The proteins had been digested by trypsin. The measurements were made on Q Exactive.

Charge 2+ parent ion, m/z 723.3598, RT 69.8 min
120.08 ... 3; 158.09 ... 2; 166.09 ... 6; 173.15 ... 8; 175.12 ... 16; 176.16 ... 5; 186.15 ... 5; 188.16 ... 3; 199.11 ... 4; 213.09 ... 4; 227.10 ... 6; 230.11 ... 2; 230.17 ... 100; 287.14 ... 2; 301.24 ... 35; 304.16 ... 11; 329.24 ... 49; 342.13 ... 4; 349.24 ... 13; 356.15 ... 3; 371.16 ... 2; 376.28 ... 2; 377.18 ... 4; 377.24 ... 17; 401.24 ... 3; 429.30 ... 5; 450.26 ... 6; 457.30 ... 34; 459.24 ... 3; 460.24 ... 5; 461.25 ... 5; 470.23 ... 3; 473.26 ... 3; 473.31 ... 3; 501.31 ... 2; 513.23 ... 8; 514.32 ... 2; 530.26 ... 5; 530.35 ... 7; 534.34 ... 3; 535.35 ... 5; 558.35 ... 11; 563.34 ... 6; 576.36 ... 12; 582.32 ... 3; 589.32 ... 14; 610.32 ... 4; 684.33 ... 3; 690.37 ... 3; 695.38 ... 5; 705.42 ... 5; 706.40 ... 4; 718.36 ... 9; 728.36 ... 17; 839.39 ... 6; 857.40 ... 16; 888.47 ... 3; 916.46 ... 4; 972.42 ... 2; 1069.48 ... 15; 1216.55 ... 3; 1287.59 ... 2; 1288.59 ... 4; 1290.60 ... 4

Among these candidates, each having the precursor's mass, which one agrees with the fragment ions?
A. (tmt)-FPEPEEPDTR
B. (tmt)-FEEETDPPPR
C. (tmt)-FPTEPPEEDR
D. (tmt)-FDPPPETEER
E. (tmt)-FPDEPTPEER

Answer: E, (tmt)-FPDEPTPEER.

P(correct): 0.99
Assigned peaks: 120.08 Imm-F, 158.09 y1-NH3, 175.12 y1, 230.17 whole tag, 287.14 y2-NH3, 304.16 y2, 342.13 internal PDE, 349.24 a1, 356.15 internal PEE, 377.24 b1, 513.23 y4-NH3, 530.26 y4, 589.32 b3, 690.37 a4, 718.36 b4, 728.36 y6, 839.39 y7-H2O, 857.40 y7, 888.47 a6, 916.46 b6, 972.42 y8, 1069.48 y9